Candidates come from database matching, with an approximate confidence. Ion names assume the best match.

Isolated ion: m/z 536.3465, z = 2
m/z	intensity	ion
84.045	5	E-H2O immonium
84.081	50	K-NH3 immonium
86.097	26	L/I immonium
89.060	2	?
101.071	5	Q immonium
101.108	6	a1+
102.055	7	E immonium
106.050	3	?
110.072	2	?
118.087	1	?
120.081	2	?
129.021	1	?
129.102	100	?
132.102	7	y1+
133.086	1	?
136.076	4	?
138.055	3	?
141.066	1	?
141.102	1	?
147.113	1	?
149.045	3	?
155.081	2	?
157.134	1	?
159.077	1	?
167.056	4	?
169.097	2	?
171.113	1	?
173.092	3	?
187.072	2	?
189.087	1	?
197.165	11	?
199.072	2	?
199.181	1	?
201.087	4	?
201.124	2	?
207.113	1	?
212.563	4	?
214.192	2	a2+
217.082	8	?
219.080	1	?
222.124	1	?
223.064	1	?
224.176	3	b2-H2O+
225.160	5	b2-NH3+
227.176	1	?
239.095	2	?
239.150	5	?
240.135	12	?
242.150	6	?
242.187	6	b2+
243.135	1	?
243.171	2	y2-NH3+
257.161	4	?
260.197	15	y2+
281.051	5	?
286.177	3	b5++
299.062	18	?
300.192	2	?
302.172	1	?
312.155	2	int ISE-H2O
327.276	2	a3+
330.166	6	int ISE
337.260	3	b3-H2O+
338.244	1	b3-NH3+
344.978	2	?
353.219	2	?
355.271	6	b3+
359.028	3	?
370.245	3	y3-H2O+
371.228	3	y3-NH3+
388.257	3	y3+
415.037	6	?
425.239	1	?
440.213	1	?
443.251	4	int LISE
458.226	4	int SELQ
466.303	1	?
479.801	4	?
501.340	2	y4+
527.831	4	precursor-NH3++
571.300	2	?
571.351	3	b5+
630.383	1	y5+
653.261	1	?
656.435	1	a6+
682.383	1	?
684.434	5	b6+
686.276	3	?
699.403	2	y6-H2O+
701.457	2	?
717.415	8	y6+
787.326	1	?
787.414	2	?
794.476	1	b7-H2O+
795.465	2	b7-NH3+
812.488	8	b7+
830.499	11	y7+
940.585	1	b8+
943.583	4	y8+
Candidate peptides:
* KLISELQKL [confident]
Theoretical neutral mass: 1070.6699 Da
Share of listed intensity explained: 46%
Cleavages seen: 8 of 8
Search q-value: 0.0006
From protein: Telomere-associated protein RIF1 (RIF1, Q5UIP0)
Position in protein: 232-240
Residues whose order the peaks leave open: none

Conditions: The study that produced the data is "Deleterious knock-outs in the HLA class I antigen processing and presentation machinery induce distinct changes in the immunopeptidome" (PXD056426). Sample organism: Homo sapiens. HLA-I complexes immunoprecipitated with cross-linked W6/32 antibody from 10^8 cells, C18 desalting, iRT spike-in; Easy-nLC 1200 with 450 mm C18 column, 120 min gradient, Q Exactive HF-X, DDA Top20 and DIA. Experimental condition: strain: HAP1; material: cultured cells; extract: HLA class I immunopeptides (W6/32 immunoprecipitation). Protease digestion: not performed. The data were collected using HCD fragmentation.